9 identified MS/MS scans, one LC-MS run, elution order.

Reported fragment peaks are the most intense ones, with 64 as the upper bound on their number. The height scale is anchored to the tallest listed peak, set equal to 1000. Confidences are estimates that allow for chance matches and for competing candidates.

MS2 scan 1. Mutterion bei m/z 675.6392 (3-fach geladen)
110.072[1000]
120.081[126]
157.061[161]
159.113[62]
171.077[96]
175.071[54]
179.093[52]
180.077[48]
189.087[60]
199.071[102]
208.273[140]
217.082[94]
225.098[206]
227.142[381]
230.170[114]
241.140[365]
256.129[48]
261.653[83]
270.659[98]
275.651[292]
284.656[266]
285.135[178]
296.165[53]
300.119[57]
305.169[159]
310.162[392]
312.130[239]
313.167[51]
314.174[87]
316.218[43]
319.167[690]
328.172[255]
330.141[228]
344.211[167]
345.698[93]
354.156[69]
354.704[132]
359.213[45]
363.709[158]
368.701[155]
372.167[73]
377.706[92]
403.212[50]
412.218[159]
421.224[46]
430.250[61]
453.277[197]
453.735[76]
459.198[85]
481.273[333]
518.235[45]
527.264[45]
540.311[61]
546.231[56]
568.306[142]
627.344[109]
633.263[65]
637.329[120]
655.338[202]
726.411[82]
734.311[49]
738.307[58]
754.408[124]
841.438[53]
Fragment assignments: y3 +HSS (330.141), y7 (738.307), b2 +(+229.16)-GG (344.211), b3 +H (481.273), b3++ (241.140), b4 +S (568.306), b4++ (284.656), b5 +S (655.338), b5++ (328.172), b6 +V (754.408), b6++ (377.706), b7 +S (841.438), b7++ (421.224), y2-H2O (175.071), y3-H2O (312.130), y4-H2O (459.198), y5-H2O (546.231), y6-H2O (633.263), b4-H2O++ (275.651), b5-H2O (637.329), b5-H2O++ (319.167), b6-H2O++ (368.701), b7-H2O++ (412.218), b9-H2O++ (527.264), a2 (316.218), a3 (453.277), a4 (540.311), a5 (627.344), a6 (726.411), int(ST-H2O) (171.077), int(ST) (189.087), int(ES-H2O) (199.071), int(ES) (217.082), int(HS) (225.098), int(FH) (285.135), int(SFH-H2O) (354.156), int(SFH) (372.167), H immonium (110.072), F immonium (120.081), whole tag (230.170)
Suggested sequence: (+229.16)-GGHSSVSTESESSSFHSS, probability 0.90
Error: +1.8 ppm
Neutral mass: 2023.896 Da

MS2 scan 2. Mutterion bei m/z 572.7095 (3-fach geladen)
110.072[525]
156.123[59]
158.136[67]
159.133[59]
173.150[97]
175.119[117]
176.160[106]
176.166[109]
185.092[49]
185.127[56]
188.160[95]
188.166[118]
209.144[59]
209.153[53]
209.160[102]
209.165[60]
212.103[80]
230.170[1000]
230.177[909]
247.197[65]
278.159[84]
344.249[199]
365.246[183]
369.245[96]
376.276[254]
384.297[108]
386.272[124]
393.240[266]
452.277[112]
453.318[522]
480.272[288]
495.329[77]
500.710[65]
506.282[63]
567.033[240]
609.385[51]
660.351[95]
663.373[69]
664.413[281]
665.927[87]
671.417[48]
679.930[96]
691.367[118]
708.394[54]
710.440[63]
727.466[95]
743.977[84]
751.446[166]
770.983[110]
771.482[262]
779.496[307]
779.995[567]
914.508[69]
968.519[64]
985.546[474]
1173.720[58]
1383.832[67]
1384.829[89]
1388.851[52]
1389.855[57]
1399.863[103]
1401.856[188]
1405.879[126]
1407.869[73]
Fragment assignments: y1 +K(+229.16) (376.276), y5++ (495.329), y7++ +VE (609.385), y8++ +I (665.927), b1 +(+229.16)-R (386.272), b4 +IVE (727.466), b4-NH3 (710.440), precursor-NH3+++ (567.033), whole tag (230.170)
Suggested sequence: (+229.16)-RIVEAANK(+229.16)K(+229.16), probability 0.90
Error: +2.4 ppm
Neutral mass: 1715.107 Da

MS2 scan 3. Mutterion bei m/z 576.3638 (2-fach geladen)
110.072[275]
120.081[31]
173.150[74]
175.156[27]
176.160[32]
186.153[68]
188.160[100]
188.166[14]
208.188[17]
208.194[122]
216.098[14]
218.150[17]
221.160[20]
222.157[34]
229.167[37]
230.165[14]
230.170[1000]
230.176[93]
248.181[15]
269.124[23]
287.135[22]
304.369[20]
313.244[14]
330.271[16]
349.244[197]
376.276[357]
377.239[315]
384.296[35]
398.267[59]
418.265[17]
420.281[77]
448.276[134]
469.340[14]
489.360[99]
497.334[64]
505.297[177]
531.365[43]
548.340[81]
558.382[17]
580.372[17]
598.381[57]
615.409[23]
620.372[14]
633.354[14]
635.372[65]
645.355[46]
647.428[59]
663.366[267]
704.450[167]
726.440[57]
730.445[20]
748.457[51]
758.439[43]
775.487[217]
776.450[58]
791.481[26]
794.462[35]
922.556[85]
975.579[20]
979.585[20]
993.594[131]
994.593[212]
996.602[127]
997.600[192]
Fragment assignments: y1 +K(+229.16) (376.276), y2 +I (489.360), y4 +AS (647.428), y5 +G (704.450), y6 +A (775.487), b1 +(+229.16)-F (377.239), b2 +A (448.276), b3 +G (505.297), b5 +AS (663.366), b6 +I (776.450), y3-H2O (558.382), b5-H2O (645.355), b6-H2O (758.439), a1 (349.244), a2 (420.281), a5 (635.372), a6 (748.457), int(GAS) (216.098), int(AGAS) (287.135), F immonium (120.081), whole tag (230.170)
Suggested sequence: (+229.16)-FAGASIK(+229.16), probability 0.95
Error: +1.3 ppm
Neutral mass: 1150.713 Da

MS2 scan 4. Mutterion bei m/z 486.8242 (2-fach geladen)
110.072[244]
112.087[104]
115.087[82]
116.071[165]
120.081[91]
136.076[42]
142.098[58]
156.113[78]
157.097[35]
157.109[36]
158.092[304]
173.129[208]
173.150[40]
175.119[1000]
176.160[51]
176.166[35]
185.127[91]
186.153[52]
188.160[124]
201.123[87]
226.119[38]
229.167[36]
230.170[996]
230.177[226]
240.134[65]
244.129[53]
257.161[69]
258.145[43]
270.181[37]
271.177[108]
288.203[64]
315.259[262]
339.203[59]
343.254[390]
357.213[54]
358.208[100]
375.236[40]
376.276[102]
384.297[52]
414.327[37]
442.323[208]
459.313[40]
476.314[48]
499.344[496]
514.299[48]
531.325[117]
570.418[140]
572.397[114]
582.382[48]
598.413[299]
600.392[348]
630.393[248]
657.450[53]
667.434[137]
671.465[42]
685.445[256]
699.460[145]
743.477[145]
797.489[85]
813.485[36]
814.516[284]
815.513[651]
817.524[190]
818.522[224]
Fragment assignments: y1 +R (175.119), y2 +L (288.203), y3 +S (375.236), y5 +GV (531.325), y6 +V (630.393), b1 +(+229.16)-L (343.254), b2 +V (442.323), b3 +G (499.344), b4 +V (598.413), b5 +S (685.445), y1-H2O (157.109), y1-NH3 (158.092), y2-NH3 (271.177), y3-NH3 (358.208), y5-NH3 (514.299), y5-H2O++ (257.161), b5-H2O (667.434), a1 (315.259), a2 (414.327), a4 (570.418), a5 (657.450), int(VG) (157.097), int(SL-CO) (173.129), int(SL) (201.123), int(GVS-H2O) (226.119), int(GVS) (244.129), int(GVSL) (357.213), R-NH3 immonium (112.087), whole tag (230.170)
Suggested sequence: (+229.16)-LVGVSLR, probability 0.99
Error: +0.8 ppm
Neutral mass: 971.634 Da

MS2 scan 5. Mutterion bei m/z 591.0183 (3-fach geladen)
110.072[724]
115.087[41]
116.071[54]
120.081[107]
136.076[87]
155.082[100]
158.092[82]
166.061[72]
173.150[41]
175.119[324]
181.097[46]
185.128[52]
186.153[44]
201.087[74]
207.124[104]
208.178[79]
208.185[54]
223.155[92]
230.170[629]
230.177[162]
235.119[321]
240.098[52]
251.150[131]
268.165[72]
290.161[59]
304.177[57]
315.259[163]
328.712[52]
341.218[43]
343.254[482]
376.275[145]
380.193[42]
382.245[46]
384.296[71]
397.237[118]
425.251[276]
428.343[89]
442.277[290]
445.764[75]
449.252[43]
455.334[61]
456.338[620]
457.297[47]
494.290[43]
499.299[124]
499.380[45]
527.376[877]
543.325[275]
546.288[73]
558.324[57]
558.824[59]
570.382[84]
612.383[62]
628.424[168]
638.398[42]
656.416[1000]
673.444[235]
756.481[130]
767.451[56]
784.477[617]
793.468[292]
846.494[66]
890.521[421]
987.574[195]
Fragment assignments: y1 +R (175.119), y4 +PGI (442.277), y5 +T (543.325), y7 +HL (793.468), y7++ (397.237), y8 +P (890.521), y8++ (445.764), y9 +P (987.574), y9++ (494.290), b1 +(+229.16)-L (343.254), b2 +I (456.338), b3 +A (527.376), b4 +E (656.416), b5 +Q (784.477), b8++ +PPH (558.324), y1-NH3 (158.092), y4-NH3 (425.251), b5-NH3 (767.451), a1 (315.259), a2 (428.343), a3 (499.380), a4 (628.424), a5 (756.481), int(PG) (155.082), int(IA) (185.128), int(AE) (201.087), int(PH-CO) (207.124), int(HL-CO) (223.155), int(PH) (235.119), int(HL) (251.150), int(PGI) (268.165), int(PHLT) (449.252), H immonium (110.072), whole tag (230.170), b8++ isotope (558.824)
Suggested sequence: (+229.16)-LIAEQPPHLTPGIR, probability 0.99
Error: -1.4 ppm
Neutral mass: 1770.033 Da

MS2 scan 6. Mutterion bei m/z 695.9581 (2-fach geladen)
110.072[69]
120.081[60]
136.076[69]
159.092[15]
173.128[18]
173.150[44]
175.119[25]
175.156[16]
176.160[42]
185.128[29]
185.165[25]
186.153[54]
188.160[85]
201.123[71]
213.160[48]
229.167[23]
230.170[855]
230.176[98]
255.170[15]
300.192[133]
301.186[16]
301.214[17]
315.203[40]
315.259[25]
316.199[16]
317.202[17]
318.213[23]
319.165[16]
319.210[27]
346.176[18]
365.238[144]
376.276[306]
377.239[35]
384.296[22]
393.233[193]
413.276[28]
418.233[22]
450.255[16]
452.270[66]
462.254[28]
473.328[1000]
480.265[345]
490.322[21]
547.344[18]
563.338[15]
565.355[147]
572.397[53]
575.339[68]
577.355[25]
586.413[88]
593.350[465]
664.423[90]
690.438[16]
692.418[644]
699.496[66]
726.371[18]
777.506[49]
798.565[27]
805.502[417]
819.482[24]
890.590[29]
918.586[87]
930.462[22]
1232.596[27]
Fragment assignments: y1 +K(+229.16) (376.276), y2 +P (473.328), y3 +I (586.413), y4 +I (699.496), y5 +V (798.565), b1 +(+229.16)-Y (393.233), b2 +S (480.265), b3 +L (593.350), b4 +V (692.418), b5 +I (805.502), b6 +I (918.586), b2-H2O (462.254), b3-H2O (575.339), a1 (365.238), a2 (452.270), a3 (565.355), a4 (664.423), a5 (777.506), a6 (890.590), int(SL-CO) (173.128), int(LV-CO) (185.165), int(SL) (201.123), int(LV) (213.160), int(SLV) (300.192), int(SLVI) (413.276), Y immonium (136.076), whole tag (230.170)
Suggested sequence: (+229.16)-YSLVIIPK(+229.16), probability 0.85; alternatively (+229.16)-YSLVLIPK(+229.16), probability 0.15
Mass alone cannot separate the I and L versions.
Error: +1.1 ppm
Neutral mass: 1389.902 Da

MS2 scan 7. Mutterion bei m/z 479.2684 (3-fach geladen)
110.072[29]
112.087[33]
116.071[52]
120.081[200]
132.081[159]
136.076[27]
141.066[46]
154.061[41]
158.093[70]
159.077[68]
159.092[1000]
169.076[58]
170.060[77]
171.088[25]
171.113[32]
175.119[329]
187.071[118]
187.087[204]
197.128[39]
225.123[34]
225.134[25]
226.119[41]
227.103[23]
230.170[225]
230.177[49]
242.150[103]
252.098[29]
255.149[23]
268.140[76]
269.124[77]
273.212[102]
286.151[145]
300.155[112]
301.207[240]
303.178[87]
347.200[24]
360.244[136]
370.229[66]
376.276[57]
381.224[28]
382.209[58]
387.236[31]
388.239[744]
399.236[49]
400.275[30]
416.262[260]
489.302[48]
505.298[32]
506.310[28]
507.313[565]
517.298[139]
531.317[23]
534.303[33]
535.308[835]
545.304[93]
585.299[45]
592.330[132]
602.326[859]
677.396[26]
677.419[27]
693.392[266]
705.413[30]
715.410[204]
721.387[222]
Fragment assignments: y1 +R (175.119), y2 +Q (303.178), y3 +L (416.262), y4 +E (545.304), y5 +G (602.326), y6 +L (715.410), b1 +(+229.16)-A (301.207), b2 +S (388.239), b3 +F (535.308), b4 +W (721.387), y1-NH3 (158.093), y2-NH3 (286.151), y3-NH3 (399.236), y5-NH3 (585.299), b2-H2O (370.229), b3-H2O (517.298), a1 (273.212), a2 (360.244), a3 (507.313), a4 (693.392), int(GE-CO) (159.077), int(LG) (171.113), int(GE) (187.071), int(LQ) (242.150), int(LGE) (300.155), R-NH3 immonium (112.087), F immonium (120.081), W immonium (159.092), whole tag (230.170)
Suggested sequence: (+229.16)-ASFWLGELQR, probability 0.99
Error: +0.8 ppm
Neutral mass: 1434.783 Da

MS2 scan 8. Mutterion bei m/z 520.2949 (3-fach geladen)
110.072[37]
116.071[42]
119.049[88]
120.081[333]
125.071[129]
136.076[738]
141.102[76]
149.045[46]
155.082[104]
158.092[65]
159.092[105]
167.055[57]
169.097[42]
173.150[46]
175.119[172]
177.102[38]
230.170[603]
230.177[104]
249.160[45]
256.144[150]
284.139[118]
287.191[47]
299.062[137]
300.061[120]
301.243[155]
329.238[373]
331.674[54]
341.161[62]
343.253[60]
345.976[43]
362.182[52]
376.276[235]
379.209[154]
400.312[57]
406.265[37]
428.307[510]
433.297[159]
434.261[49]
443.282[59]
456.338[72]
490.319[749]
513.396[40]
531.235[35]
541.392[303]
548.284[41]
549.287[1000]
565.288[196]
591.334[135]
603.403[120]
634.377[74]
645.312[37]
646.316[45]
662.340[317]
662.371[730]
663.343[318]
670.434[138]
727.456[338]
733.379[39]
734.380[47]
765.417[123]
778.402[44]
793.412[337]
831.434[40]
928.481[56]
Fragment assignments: y1 +K(+229.16) (376.276), y2 +G (433.297), y3 +G (490.319), y4 +I (603.403), b1 +(+229.16)-G (287.191), b2 +F (434.261), b3 +D (549.287), b4 +L (662.371), b5 +M (793.412), a2 (406.265), a4 (634.377), a5 (765.417), F immonium (120.081), Y immonium (136.076), whole tag (230.170)
Suggested sequence: (+229.16)-GFDLMYIGGK(+229.16), probability 0.99
Error: -0.1 ppm
Neutral mass: 1557.863 Da

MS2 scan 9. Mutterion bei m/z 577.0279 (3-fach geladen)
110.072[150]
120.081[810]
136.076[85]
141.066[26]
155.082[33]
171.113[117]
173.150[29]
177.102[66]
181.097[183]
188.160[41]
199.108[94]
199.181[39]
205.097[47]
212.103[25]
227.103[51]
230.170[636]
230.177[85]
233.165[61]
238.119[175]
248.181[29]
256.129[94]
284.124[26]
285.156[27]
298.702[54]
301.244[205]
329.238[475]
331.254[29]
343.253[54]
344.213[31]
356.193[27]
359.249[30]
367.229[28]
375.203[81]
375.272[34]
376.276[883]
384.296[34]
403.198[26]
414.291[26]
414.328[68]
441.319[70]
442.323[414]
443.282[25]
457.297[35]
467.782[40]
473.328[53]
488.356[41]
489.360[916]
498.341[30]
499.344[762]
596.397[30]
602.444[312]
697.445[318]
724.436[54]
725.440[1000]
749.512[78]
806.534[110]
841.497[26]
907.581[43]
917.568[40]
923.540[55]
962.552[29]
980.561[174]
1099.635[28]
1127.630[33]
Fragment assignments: y1 +K(+229.16) (376.276), y2 +L (489.360), y3 +L (602.444), y4 +F (749.512), y5 +G (806.534), y6 +T (907.581), b1 +(+229.16)-V (329.238), b2 +I (442.323), b3 +G (499.344), b4 +P (596.397), b5 +E (725.440), b7 +PT (923.540), b8 +G (980.561), b9 +F (1127.630), y1-NH3 (359.249), b8-H2O (962.552), a1 (301.244), a2 (414.328), a5 (697.445), a9 (1099.635), int(GP) (155.082), int(IG) (171.113), int(GF-CO) (177.102), int(PT-H2O) (181.097), int(PT) (199.108), int(GF) (205.097), int(PE) (227.103), int(PTG-H2O) (238.119), int(PTG) (256.129), int(GPE) (284.124), int(PTGF) (403.198), F immonium (120.081), whole tag (230.170)
Suggested sequence: (+229.16)-VIGPEPTGFLLK(+229.16), probability 0.99
Error: +1.6 ppm
Neutral mass: 1728.062 Da

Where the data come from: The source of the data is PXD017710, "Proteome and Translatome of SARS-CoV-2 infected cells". Taxon: Homo sapiens. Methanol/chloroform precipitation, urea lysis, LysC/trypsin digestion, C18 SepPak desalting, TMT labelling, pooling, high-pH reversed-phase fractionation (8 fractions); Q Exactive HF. Conditions of this sample: run type: fraction series; material: cells; fraction: 7. Digest: trypsin. The instrument was Q Exactive HF, and the fragmentation method was HCD.